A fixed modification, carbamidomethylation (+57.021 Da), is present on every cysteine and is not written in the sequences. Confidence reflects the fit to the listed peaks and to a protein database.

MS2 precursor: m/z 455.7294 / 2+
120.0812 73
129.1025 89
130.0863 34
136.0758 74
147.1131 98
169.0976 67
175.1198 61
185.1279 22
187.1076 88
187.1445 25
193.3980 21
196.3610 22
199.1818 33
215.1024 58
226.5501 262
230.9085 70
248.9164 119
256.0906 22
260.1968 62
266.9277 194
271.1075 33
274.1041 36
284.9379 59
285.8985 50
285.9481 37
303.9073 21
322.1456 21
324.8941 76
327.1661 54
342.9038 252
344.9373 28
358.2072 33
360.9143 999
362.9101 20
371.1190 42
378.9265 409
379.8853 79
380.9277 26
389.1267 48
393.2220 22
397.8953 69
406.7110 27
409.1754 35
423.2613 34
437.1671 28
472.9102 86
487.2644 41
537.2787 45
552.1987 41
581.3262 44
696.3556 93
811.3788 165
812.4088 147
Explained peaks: y_1 (147.1131), y_2 (260.1968), y_3 (423.2613), y_5 (581.3262), y_6 (696.3556), y_7 (811.3788), b_2 (215.1024), y_1-H2O (129.1025), y_1-NH3 (130.0863), a_2 (187.1076), immonium Y (136.0758)
Top hit: VDDSAYIK
Reliability: almost certain
Runners-up: none close
Modifications: none; Precursor mass error: -0.1 ppm; Explained intensity: 18%; Observed mass: 909.444 Da

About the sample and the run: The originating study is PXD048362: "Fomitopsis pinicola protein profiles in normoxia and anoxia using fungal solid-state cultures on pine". Sample origin: Fomitopsis pinicola. Enzyme used for proteolysis: trypsin. Spectrometer: Orbitrap Exploris 480.